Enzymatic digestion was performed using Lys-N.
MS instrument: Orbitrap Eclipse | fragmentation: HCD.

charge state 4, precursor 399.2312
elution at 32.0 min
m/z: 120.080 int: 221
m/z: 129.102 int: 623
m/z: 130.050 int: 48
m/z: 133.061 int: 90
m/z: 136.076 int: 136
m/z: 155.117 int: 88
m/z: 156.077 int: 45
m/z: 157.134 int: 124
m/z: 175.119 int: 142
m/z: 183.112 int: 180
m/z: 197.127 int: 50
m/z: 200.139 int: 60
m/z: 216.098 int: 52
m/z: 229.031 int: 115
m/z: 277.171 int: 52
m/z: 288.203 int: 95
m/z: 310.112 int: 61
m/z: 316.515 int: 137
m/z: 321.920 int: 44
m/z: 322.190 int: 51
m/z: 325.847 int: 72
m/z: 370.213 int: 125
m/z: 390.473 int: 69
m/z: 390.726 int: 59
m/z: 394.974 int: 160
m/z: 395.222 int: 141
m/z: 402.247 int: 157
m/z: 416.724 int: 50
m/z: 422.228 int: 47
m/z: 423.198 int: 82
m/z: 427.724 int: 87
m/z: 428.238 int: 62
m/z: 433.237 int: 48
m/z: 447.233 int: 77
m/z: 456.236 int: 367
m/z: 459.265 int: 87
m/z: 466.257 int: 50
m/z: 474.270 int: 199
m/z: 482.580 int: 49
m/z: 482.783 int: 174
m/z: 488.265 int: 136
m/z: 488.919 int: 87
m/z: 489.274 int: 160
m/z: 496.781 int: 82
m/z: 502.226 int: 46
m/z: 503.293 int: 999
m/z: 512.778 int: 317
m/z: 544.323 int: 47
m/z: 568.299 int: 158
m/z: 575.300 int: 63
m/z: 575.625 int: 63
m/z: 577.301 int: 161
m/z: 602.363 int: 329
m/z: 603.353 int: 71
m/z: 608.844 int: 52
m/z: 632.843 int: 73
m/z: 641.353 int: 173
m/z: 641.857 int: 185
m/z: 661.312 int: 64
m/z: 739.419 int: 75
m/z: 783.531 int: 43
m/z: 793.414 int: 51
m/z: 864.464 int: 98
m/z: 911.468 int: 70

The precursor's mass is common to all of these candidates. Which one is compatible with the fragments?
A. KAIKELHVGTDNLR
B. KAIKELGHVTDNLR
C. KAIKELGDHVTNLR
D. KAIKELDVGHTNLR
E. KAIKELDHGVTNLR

C, i.e. KAIKELGDHVTNLR.

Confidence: very strong, 99%
Matched peaks:
  175.119 y1
  183.112 b2-NH3
  200.139 b2
  216.098 internal TN
  277.171 b5-NH3^2
  288.203 y2
  310.112 internal GDH
  370.213 y6^2
  394.974 precursor-NH3^4
  395.222 precursor-NH3^4 iso1
  402.247 y3
  423.198 internal LGDH
  427.724 y7^2
  447.233 y8-H2O^2
  456.236 y8^2
  488.265 b9-NH3^2
  489.274 y13^3
  496.781 b9^2
  503.293 y4
  512.778 y9^2
  568.299 y10-H2O^2
  577.301 y10^2
  602.363 y5
  632.843 y11-NH3^2
  641.353 y11^2
  641.857 y11^2 iso1
  739.419 y6
  911.468 y8